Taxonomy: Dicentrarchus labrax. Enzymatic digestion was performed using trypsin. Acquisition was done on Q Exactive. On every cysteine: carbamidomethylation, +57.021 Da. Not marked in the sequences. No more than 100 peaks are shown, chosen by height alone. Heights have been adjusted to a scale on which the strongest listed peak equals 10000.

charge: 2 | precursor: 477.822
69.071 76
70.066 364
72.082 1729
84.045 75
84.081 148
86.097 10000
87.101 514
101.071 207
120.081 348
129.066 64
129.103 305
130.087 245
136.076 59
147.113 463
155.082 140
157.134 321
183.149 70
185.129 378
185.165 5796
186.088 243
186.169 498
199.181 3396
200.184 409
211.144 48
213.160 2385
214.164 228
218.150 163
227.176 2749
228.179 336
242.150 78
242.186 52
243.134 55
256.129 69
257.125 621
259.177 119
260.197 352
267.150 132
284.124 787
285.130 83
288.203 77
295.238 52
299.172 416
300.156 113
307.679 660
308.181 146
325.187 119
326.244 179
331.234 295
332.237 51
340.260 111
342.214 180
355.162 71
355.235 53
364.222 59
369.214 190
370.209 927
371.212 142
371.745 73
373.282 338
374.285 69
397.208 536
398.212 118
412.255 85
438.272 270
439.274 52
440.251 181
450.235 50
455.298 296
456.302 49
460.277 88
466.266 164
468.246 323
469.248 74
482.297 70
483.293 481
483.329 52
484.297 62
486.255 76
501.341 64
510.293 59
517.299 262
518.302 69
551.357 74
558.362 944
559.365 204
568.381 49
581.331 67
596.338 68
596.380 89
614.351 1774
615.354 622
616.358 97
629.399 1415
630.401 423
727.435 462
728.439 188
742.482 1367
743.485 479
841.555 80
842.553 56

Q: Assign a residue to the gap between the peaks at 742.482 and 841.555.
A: Delta = 99.073; match: valine (V) (residue mass 99.068).

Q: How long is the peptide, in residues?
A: A total of 9 residues.

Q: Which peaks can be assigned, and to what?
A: 72.08 (immonium V), 84.05 (immonium Q-NH3), 84.08 (immonium K-NH3), 86.10 (immonium L/I), 87.10 (immonium L/I+i), 101.07 (immonium Q), 129.07 (int. AG), 129.10 (y1-H2O), 130.09 (y1-NH3), 147.11 (y1), 157.13 (int. IA-CO), 185.13 (int. IA), 185.17 (a2), 186.09 (int. GQ), 186.17 (a2+i), 199.18 (int. LL-CO), 200.18 (int. LL-CO+i), 213.16 (b2), 214.16 (b2+i), 227.18 (int. LL), 228.18 (int. LL+i), 242.15 (int. QL), 242.19 (y2-H2O), 257.13 (int. AGQ), 260.20 (y2), 299.17 (int. GQL), 326.24 (b3), 355.24 (int. QLL), 370.21 (int. IAGQ), 371.21 (int. IAGQ+i), 371.75 (y7(2+)), 373.28 (y3), 374.29 (y3+i), 412.26 (int. GQLL), 483.33 (y4-H2O), 501.34 (y4), 558.36 (y5), 559.37 (y5+i), 629.40 (y6), 630.40 (y6+i), 742.48 (y7), 743.49 (y7+i), 841.56 (y8), 842.55 (y8+i)

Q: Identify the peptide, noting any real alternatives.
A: LVIAGQLLK (confidence 99%)

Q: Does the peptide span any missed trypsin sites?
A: Zero missed sites.

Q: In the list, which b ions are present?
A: b2 and b3.

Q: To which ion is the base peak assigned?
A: The peak at m/z 86.097 belongs to immonium L/I, i.e. the immonium ion of leucine or isoleucine.

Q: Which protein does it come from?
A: Short-chain specific acyl-CoA dehydrogenase, mitochondrial (acads, A0A8C4H9R0), residues 410 to 418.